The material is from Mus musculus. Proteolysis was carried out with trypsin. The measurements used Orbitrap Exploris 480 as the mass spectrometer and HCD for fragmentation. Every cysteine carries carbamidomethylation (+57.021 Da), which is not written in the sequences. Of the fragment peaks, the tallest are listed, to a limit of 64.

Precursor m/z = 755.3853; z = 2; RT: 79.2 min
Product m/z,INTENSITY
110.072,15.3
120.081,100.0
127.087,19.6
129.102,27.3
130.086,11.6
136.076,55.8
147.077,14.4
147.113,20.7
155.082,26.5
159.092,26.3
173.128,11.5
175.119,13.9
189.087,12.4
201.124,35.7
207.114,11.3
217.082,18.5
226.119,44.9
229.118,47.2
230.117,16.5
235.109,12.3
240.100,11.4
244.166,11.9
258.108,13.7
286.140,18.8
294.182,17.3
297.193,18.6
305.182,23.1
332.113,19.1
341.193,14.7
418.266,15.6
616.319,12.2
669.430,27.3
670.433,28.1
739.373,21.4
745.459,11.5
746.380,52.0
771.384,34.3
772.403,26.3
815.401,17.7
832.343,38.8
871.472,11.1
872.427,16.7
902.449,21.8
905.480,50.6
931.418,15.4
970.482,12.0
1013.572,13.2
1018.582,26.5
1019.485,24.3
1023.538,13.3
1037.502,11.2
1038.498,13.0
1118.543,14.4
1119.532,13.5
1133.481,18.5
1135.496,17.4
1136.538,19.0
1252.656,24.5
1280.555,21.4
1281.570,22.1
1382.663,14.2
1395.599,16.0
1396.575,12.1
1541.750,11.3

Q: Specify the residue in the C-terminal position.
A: Lysine [K].

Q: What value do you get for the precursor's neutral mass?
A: 1508.756 Da, i.e. (m/z − 1.00728) × 2.

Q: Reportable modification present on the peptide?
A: No reportable modification.

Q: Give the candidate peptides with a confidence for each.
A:
1. QESFLCDLVIGTK	0.99

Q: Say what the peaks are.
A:
| m/z | ion |
|---|---|
| 120.08 | imm. F |
| 746.38 | precursor-H2O++ |
| 905.48 | y(8) |
| 129.10 | y(1)-H2O |
| 1252.66 | y(11) |
| 305.18 | y(3) |
| 147.11 | y(1) |
| 230.12 | a(2) |
| 418.27 | y(4) |
| 258.11 | b(2) |
| 130.09 | y(1)-NH3 |
| 240.10 | b(2)-H2O |

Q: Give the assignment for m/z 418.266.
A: m/z 418.266 represents y(4), namely the last 4 residues (IGTK), charge 1+.

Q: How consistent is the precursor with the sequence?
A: Calc. m/z 755.3845, error +1.0 ppm.